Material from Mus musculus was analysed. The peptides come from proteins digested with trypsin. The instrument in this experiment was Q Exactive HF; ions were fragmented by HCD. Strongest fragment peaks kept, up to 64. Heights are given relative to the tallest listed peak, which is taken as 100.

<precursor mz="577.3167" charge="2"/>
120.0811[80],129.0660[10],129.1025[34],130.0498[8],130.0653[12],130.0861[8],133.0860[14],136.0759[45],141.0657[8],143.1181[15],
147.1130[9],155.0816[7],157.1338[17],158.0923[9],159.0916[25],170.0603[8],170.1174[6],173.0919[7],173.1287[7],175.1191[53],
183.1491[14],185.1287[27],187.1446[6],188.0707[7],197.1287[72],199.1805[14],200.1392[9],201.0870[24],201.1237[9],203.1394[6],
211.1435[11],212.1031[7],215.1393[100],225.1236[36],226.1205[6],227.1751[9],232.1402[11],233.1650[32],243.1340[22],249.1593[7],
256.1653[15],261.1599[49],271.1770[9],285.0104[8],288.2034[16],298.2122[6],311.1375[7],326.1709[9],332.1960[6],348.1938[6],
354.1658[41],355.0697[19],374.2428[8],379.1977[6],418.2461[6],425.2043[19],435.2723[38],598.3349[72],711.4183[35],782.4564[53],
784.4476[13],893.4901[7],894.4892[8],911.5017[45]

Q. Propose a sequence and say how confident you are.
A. ELEALYFLR (confident)

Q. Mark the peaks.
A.
y1: 175.1191
y2: 288.2034
y3: 435.2723
y4: 598.3349
y5: 711.4183
y6: 782.4564
y7: 911.5017
b2: 243.1340
y1-NH3: 158.0923
y2-NH3: 271.1770
y3-NH3: 418.2461
y7-H2O: 893.4901
b2-H2O: 225.1236
b3-H2O: 354.1658
b4-H2O: 425.2043
a2: 215.1393
internal AL-CO: 157.1338
internal EA-CO: 173.0919
internal AL: 185.1287
internal EA: 201.0870
internal FL-CO: 233.1650
internal FL: 261.1599
internal YF: 311.1375
internal ALY: 348.1938
immonium F: 120.0811
immonium Y: 136.0759
y7-H2O isotope: 894.4892

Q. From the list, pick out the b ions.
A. b2.

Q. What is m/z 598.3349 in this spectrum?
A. m/z 598.3349 is identified as y4, representing the last 4 residues (YFLR), charge 1+.

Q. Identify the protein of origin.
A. Electron transfer flavoprotein regulatory factor 1 (Etfrf1, Q91V16), residues 63 to 71.